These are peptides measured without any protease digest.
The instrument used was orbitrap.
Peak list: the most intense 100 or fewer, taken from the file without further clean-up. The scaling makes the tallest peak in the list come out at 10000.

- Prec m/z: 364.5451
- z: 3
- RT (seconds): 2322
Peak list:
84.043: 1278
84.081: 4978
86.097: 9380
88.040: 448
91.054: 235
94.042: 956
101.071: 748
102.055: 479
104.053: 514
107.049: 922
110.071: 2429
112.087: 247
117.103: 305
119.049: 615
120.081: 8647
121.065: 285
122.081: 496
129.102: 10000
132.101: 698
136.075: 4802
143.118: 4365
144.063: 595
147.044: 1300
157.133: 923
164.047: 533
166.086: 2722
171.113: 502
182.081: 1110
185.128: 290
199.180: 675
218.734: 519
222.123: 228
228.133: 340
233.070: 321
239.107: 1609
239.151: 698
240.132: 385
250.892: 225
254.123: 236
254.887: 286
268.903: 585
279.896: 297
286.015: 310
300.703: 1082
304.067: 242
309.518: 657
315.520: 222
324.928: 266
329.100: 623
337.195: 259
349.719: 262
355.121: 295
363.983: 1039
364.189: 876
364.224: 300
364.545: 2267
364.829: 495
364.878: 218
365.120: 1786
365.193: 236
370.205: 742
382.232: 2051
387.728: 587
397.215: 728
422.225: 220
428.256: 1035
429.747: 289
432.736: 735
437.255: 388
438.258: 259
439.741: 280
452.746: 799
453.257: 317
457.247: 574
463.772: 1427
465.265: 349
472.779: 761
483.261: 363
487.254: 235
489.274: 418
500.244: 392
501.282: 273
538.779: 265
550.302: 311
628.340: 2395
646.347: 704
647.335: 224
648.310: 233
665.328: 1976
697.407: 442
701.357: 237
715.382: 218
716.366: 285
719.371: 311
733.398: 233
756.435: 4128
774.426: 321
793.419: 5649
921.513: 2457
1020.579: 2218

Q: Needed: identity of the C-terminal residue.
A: The residue is phenylalanine (F).

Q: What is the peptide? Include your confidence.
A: AVKKDRLDF, probability 99%

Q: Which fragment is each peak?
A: 166.086 -> y1 +F; 550.302 -> y4 +RLD; 665.328 -> y5 +D; 793.419 -> y6 +K; 397.215 -> y6++; 921.513 -> y7 +K; 1020.579 -> y8 +V; 171.113 -> b2 +AV; 349.719 -> b6++; 463.772 -> b8++ +LD; 648.310 -> y5-NH3; 452.746 -> y7-NH3++; 143.118 -> a2; 364.545 -> precursor+++; 500.244 -> int DRLD; 84.081 -> Imm-K-NH3; 86.097 -> Imm-L/I; 88.040 -> Imm-D; 112.087 -> Imm-R-NH3; 120.081 -> Imm-F; 364.878 -> precursor+++ iso1

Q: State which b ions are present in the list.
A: b2, b6 and b8.

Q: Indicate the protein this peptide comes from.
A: Sentrin-specific protease 3 (SENP3, Q9H4L4), residues 503 to 511.